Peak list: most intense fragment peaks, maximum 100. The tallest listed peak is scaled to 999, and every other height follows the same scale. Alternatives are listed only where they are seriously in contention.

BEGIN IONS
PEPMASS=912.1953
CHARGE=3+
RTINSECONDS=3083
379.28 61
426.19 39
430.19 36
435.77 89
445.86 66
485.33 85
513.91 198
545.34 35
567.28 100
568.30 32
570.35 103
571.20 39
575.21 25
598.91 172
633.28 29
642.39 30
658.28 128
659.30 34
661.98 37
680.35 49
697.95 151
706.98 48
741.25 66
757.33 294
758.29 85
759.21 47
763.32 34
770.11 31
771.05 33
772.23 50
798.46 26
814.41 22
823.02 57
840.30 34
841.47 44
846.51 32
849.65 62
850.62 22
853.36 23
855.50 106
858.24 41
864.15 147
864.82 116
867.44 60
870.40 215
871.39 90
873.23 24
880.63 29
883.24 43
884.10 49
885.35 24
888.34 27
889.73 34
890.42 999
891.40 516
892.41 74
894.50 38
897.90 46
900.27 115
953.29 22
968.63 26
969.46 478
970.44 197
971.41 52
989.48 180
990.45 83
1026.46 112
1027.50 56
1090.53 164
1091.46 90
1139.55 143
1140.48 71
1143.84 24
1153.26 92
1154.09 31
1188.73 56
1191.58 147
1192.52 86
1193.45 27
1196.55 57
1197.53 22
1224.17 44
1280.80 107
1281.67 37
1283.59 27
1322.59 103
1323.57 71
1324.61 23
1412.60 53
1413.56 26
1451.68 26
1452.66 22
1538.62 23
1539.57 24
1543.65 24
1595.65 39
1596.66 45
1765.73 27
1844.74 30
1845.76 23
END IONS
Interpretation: (tmt)-SGGNLVLVGLGSEMTTVPLLHAAIR [firm]
Mods: a TMT 6/10/11-plex tag on the N-terminus
Calculated monoisotopic mass: 2733.5414 Da
Precursor mass error: +8.3 ppm
Backbone bonds with an ion: 19 of 24
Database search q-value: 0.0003
Protein: Sorbitol dehydrogenase (SORD, Q00796)
Protein positions: 266-290
Organism: Homo sapiens
Residues the ladder does not order: S1-L5, P18-L19
Ion assignments: [(430.19, "y4"), (435.77, "b7^2+ or y12-18^3+"), (485.33, "b8^2+"), (513.91, "b9^2+ or y14^3+"), (567.28, "y5"), (568.30, "y5 M+1"), (570.35, "y16^3+ or b10^2+"), (598.91, "b11^2+"), (633.28, "b12-18^2+"), (642.39, "b12^2+"), (658.28, "b5"), (659.30, "b5 M+1"), (661.98, "y12^2+"), (680.35, "y6"), (697.95, "b13-18^2+"), (757.33, "b6"), (758.29, "b6 M+1"), (798.46, "y15^2+"), (853.36, "b7-17"), (864.82, "b16-18^2+ or b16-17^2+"), (870.40, "b7"), (871.39, "b7 M+1"), (890.42, "y8"), (891.40, "y8 M+1"), (969.46, "b8"), (970.44, "b8 M+1"), (989.48, "y9"), (990.45, "y9 M+1"), (1026.46, "b9"), (1027.50, "b9 M+1"), (1090.53, "y10"), (1091.46, "y10 M+1"), (1139.55, "b10"), (1140.48, "b10 M+1"), (1153.26, "b21^2+"), (1188.73, "b22^2+"), (1191.58, "y11"), (1192.52, "y11 M+1"), (1196.55, "b11"), (1197.53, "b11 M+1"), (1224.17, "b23^2+"), (1280.80, "b24^2+"), (1283.59, "b12"), (1322.59, "y12"), (1323.57, "y12 M+1"), (1412.60, "b13"), (1413.56, "b13 M+1"), (1451.68, "y13"), (1452.66, "y13 M+1"), (1538.62, "y14"), (1539.57, "y14 M+1"), (1543.65, "b14"), (1595.65, "y15"), (1596.66, "y15 M+1")]

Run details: Sample: Homo sapiens. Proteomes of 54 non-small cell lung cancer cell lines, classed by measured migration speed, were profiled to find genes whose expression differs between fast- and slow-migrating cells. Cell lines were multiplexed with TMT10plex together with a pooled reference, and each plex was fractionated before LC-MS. Recorded for this sample: material: cultured cells (cell lysate); medium: RPMI with 10% FBS. Proteins were cut into peptides with trypsin. Spectra were recorded on Orbitrap Fusion Lumos using CID fragmentation. Expect fragment mass errors of up to 0.5 m/z.